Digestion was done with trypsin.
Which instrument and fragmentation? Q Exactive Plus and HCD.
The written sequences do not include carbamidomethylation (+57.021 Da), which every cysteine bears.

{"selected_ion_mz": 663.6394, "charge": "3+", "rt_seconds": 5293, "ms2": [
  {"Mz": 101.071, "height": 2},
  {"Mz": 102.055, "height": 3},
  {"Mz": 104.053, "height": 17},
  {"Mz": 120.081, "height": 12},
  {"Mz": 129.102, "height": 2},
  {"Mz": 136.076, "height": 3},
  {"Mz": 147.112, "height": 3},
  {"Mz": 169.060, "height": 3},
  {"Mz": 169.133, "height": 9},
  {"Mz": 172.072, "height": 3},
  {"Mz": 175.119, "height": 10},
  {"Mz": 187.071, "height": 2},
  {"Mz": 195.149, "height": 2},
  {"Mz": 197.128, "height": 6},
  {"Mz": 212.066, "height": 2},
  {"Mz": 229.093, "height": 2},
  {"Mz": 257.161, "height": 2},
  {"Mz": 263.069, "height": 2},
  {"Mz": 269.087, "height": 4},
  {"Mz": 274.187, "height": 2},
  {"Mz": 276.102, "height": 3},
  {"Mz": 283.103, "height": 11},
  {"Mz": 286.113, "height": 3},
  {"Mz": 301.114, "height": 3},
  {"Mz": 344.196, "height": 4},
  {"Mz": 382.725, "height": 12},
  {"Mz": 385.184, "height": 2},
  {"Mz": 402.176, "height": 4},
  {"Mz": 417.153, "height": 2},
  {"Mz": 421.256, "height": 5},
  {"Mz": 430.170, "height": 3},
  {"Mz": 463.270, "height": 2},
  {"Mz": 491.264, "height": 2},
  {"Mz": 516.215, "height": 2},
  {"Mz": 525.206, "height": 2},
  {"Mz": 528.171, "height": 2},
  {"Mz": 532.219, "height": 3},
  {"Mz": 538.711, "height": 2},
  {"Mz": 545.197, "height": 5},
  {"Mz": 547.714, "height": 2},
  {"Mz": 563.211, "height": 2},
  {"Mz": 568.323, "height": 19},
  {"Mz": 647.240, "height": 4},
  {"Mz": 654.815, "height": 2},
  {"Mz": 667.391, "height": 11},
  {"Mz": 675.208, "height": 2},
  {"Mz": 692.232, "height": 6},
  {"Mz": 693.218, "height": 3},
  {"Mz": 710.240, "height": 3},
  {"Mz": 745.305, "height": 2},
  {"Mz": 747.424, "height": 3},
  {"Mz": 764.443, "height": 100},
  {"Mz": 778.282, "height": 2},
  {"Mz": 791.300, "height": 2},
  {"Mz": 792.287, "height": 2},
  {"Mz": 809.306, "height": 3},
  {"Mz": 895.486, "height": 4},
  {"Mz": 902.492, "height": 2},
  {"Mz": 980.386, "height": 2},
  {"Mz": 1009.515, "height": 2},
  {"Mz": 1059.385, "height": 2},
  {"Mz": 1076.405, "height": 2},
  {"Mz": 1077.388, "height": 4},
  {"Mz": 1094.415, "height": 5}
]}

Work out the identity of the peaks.
y1 +R at 175.12; y2 +V at 274.19; y3 +F at 421.26; y4 +F at 568.32; y5 +V at 667.39; y6 +P at 764.44; y6^2 at 382.73; y7 +M at 895.49; b2 +EG at 187.07; b3 +N at 301.11; b5 +FD at 563.21; b6 +M(+15.99) at 710.24; b7 +V at 809.31; b10 +GNN at 1094.42; y2-17 at 257.16; y6-17 at 747.42; b2-18 at 169.06; b3-18 at 283.10; b4-18 at 430.17; b5-18 at 545.20; b6-18 at 692.23; b6-17 at 693.22; b7-18 at 791.30; b7-17 at 792.29; b10-18 at 1076.41; b10-17 at 1077.39; a1 at 102.06; internal PV-28 at 169.13; internal GN at 172.07; internal PV at 197.13; internal NN at 229.09; internal DM(+15.99) at 263.07; internal GNN at 286.11; internal PVF at 344.20; internal VGNN at 385.18; internal GNNM at 417.15; internal PVFF at 491.26; immonium M at 104.05; immonium F at 120.08

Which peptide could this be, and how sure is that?
* EGNFDM(+15.99)VGNNMPVFFVR 0.99

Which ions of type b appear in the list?
b2, b3, b5, b6, b7 and b10.

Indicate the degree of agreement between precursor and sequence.
Against the calculated m/z of 663.6380, the error is +2.2 ppm.